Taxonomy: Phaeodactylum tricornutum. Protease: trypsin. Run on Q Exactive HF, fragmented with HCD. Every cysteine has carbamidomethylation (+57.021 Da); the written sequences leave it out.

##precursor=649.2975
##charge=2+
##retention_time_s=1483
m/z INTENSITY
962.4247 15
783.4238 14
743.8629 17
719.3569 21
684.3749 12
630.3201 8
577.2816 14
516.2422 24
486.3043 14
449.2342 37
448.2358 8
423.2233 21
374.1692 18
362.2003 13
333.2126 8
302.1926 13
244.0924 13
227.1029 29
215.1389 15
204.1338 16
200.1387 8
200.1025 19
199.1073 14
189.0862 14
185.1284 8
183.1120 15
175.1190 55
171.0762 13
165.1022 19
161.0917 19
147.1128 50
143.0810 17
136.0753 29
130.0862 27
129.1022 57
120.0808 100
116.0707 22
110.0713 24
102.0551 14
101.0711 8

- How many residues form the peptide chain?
  Residues: 12.

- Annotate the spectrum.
  147.1128,y(1)
333.2126,y(3)
448.2358,y(4)
577.2816,y(5)
719.3569,y(7)
189.0862,b(2)
129.1022,y(1)-H2O
130.0862,y(1)-NH3
171.0762,b(2)-H2O
161.0917,a(2)
101.0711,immonium Q
102.0551,immonium E
120.0808,immonium F

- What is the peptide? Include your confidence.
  {"STFDQAAEDSVK": "firm"}

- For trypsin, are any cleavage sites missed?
  No missed sites.